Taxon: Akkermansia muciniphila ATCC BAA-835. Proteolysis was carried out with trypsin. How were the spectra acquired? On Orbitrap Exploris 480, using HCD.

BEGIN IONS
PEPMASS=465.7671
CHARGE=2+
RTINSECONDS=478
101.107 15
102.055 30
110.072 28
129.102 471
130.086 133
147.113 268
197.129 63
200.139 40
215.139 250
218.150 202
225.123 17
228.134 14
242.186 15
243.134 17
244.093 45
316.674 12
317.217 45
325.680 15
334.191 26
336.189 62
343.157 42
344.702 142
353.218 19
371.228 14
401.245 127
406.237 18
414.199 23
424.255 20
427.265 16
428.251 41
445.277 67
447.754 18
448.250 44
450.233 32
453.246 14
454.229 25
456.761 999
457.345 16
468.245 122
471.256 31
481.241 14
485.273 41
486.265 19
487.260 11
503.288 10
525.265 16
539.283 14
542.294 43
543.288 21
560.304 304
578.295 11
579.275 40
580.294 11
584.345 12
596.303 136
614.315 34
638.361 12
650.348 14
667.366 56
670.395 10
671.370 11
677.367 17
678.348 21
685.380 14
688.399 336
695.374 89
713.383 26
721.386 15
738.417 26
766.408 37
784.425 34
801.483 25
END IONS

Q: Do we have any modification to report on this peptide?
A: Modifications to report: none.

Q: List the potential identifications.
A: ELKDQVAK (0.99)

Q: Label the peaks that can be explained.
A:
- imm. K, 101.107
- a1, 102.055
- y1-H2O, 129.102
- y1-NH3, 130.086
- y1, 147.113
- y2-H2O, 200.139
- a2, 215.139
- y2, 218.150
- b2-H2O, 225.123
- internal QV, 228.134
- internal LK, 242.186
- b2, 243.134
- internal DQ, 244.093
- y3, 317.217
- y6-NH3^2, 336.189
- y6^2, 344.702
- b3-H2O, 353.218
- b3, 371.228
- y7^2, 401.245
- internal DQVA, 414.199
- y4-H2O, 427.265
- y4-NH3, 428.251
- y4, 445.277
- precursor-H2O^2, 456.761
- b4-H2O, 468.245
- internal KDQV, 471.256
- internal LKDQ, 485.273
- y5-H2O, 542.294
- y5, 560.304
- b5-H2O, 596.303
- b5, 614.315
- y6-NH3, 671.370
- y6, 688.399
- b6-H2O, 695.374
- b6, 713.383
- b7-H2O, 766.408
- b7, 784.425
- y7, 801.483

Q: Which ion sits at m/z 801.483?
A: The signal at m/z 801.483 is annotated y7: the last 7 residues (LKDQVAK), charge 1+.

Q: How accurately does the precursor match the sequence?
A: From the calculated m/z, 465.7664, an error of +1.6 ppm follows.